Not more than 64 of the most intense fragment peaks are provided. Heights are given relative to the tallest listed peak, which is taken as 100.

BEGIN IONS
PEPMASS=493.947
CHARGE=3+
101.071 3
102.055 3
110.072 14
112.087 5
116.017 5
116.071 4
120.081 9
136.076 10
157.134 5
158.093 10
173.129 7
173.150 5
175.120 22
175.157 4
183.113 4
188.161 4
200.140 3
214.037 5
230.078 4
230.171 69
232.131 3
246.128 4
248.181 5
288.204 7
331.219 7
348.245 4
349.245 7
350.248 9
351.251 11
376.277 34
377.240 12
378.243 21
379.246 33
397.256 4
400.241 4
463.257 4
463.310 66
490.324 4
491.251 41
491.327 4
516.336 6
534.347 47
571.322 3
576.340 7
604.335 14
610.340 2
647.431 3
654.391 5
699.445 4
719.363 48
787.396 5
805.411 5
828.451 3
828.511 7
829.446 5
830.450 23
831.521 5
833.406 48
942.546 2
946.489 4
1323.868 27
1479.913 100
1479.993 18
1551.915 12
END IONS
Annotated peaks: [(376.28, "y1"), (463.31, "y2"), (534.35, "y3"), (647.43, "y4"), (331.22, "b1"), (491.25, "b2"), (604.34, "b3"), (719.36, "b4"), (833.41, "b5"), (946.49, "b6"), (516.34, "y3-18"), (463.26, "a2"), (576.34, "a3"), (805.41, "a5"), (230.17, "intact tag")]
ID: (tmt)-TC(cam)LDNLASK(tmt) (0.99)
Modified residues: a TMT 6/10/11-plex tag on the N-terminus, carbamidomethylation on C2 and a TMT 6/10/11-plex tag on K9
Calculated monoisotopic mass: 1478.8169 Da
Intensity explained: 46%
Bond coverage: 8 of 8
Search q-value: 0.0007

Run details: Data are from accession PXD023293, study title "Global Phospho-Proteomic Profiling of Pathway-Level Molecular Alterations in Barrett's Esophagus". The biological source of the sample is Homo sapiens. Sample conditions: material: esophageal biopsy; multiplexed: Barrett's esophagus, paired adjacent normal and non-Barrett's control biopsies. Digestion enzyme: trypsin. Instrument of acquisition: Q Exactive HF-X. The peak lists were processed by MaxQuant, which moves fragments of known charge to their 1+ m/z.